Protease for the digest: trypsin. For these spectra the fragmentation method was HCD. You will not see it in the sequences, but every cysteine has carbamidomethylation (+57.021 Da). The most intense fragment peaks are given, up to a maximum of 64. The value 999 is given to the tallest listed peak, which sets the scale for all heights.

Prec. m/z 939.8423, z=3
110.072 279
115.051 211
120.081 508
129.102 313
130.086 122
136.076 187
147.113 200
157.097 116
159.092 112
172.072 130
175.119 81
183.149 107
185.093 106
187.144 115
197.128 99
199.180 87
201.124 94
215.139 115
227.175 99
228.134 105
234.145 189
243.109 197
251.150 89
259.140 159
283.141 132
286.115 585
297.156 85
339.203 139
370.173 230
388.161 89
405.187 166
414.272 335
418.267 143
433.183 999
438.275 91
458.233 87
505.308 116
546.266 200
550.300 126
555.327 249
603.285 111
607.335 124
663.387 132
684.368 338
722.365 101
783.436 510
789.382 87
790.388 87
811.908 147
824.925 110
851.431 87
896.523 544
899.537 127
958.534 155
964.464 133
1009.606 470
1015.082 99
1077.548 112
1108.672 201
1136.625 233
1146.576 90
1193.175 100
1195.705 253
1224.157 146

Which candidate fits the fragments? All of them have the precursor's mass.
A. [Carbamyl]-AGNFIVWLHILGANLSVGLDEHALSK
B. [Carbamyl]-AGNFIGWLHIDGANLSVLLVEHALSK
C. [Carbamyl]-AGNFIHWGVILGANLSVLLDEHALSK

Final answer: B, [Carbamyl]-AGNFIGWLHIDGANLSVLLVEHALSK. Matched b and y ions stand at 12 for A, 22 for B and 12 for C.

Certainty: very high, 99%
Labelled peaks: immonium H 110.072; b1 115.051; immonium F 120.081; y1-18 129.102; y1-17 130.086; y1 147.113; immonium W 159.092; b2 172.072; LL-28 internal 199.180; y4-17^2 201.124; LL internal 227.175; NL internal 228.134; y2 234.145; GAN internal 243.109; LH internal 251.150; b3 286.115; a4 405.187; y4 418.267; b4 433.183; y9^2 505.308; b5 546.266; y5 555.327; b6 603.285; y6 684.368; y7 783.436; b15^2 811.908; y8 896.523; y18^2 958.534; y9 1009.606; y19^2 1015.082; y10 1108.672; y21^2 1136.625; y22^2 1193.175; y11 1195.705